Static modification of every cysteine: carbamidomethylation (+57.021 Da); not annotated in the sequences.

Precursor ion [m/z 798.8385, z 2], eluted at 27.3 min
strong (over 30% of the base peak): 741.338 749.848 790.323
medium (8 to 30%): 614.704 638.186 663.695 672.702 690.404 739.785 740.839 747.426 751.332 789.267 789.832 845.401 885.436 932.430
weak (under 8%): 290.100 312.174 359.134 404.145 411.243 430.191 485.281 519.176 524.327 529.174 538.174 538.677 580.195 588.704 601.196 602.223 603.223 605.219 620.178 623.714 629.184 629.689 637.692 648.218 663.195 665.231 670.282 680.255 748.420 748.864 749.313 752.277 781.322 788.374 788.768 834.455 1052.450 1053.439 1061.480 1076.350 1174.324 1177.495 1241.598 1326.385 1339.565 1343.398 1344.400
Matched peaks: 312.174 y2, 411.243 y3, 524.327 y4, 788.374 y6, 845.401 y7, 932.430 y8, 1061.480 y9, 1339.565 y11, 670.282 y11²⁺, 665.231 b5, 752.277 b6, 690.404 y6-H3PO4, 747.426 y7-H3PO4, 834.455 y8-H3PO4, 1241.598 y11-H3PO4, 404.145 b3-NH3, 519.176 b4-NH3, 648.218 b5-NH3, 749.848 p-H3PO4²⁺, 789.832 p-H2O²⁺, 790.323 p-NH3²⁺
Candidates, best first:
1. QEYDESGPS[Phospho]IVHR, 99%
Theoretical neutral mass: 1595.6617 Da | Precursor mass error: +0.5 ppm | Intensity explained: 49% | Bond coverage: 8 of 12 | Measured neutral mass: 1595.662 Da | Order not shown by the fragments: Q1-E2, Y3-D4, P8-S9, H12-R13

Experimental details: The origin of the sample is Homo sapiens. Proteolysis: trypsin. For these measurements the instrument was autoflex.